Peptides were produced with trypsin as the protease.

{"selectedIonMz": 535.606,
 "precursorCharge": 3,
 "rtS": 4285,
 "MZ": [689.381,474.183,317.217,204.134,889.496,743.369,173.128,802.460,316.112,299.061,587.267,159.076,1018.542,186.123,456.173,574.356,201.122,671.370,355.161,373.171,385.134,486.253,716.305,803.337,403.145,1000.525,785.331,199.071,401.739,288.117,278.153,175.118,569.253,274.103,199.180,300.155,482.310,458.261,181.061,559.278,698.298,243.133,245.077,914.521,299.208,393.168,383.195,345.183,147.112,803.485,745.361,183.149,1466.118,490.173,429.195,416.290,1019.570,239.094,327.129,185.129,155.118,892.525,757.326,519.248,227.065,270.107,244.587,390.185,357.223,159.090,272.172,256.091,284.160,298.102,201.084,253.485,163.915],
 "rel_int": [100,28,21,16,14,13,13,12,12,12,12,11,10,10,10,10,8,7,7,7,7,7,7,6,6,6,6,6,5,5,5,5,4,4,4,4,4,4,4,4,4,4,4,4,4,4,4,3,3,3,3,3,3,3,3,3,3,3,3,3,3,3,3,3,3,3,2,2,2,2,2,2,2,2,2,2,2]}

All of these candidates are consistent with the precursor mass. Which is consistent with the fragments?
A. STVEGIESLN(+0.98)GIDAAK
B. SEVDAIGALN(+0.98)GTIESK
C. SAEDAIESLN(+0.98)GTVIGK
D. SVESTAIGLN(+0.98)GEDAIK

Option C. Count the b and y ions that match: 2 for A, 2 for B, 17 for C and 2 for D.

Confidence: 99%
Annotation: 147.112: y1; 159.076: b2; 173.128: int. SL-CO; 185.129: int. AI; 186.123: y2-H2O; 201.122: int. SL; 204.134: y2; 227.065: int. ED-H2O; 243.133: int. IE; 245.077: int. ED; 256.091: int. N(+0.98)GT-H2O; 270.107: b3-H2O; 274.103: int. N(+0.98)GT; 288.117: b3; 298.102: int. AED-H2O; 299.208: y3-H2O; 300.155: int. DAI; 316.112: int. AED; 317.217: y3; 373.171: int. SLN(+0.98)G; 385.134: b4-H2O; 401.739: y8^2; 403.145: b4; 416.290: y4; 429.195: int. EDAI; 456.173: b5-H2O; 474.183: b5; 569.253: b6-H2O; 574.356: y6; 587.267: b6; 671.370: y7-H2O; 689.381: y7; 698.298: b7-H2O; 716.305: b7; 785.331: b8-H2O; 802.460: y8; 803.337: b8; 889.496: y9; 1000.525: y10-H2O; 1018.542: y10